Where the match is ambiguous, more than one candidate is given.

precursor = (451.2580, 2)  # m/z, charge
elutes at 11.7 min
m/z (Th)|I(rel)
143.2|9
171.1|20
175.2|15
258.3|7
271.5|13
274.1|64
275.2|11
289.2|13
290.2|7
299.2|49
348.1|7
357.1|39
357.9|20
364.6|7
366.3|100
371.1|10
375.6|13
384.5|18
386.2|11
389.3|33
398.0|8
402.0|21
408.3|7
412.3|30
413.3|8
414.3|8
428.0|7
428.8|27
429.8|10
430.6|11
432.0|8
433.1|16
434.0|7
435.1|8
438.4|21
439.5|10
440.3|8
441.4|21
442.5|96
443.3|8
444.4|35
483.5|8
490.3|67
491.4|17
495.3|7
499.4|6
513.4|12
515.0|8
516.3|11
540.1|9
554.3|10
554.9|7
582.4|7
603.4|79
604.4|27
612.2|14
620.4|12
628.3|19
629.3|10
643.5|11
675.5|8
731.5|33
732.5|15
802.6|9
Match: VAQLTDVR - 99%
PTMs: none | Molecular formula: C38H68N12O13 | Error: -1.6 ppm | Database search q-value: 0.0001 | Source protein: SET domain-containing protein (Tb11.01.5160, Q382I1) | Position in protein: 552-559 | Organism: Trypanosoma brucei | Residues whose order the peaks leave open: V1-A2
Peak labels: y6++ 366.3, parent-H2O++ 442.5, y5+ 603.4, y4+ 490.3, y2+ 274.1, b3+ 299.2, y3+ 389.3, y6+ 731.5, b4+ 412.3, y5+ isotope 604.4, b2+ 171.1, b6+ 628.3, y4+ isotope 491.4, y6+ isotope 732.5, y1+ 175.2, b5+ 513.4, b6+ isotope 629.3, a2+ 143.2, b4+ isotope 413.3, b5-H2O+ 495.3

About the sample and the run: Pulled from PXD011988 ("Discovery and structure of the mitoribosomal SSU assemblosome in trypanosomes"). Sample origin: Trypanosoma brucei brucei TREU927. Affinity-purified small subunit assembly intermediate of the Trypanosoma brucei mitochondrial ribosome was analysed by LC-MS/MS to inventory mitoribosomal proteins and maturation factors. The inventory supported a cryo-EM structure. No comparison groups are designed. Sample conditions: strain: TREU927; material: affinity-purified mitoribosomal small subunit assembly intermediate. The digestion used trypsin. These spectra were measured on LTQ Orbitrap Elite. Fragment tolerance: 0.5 m/z.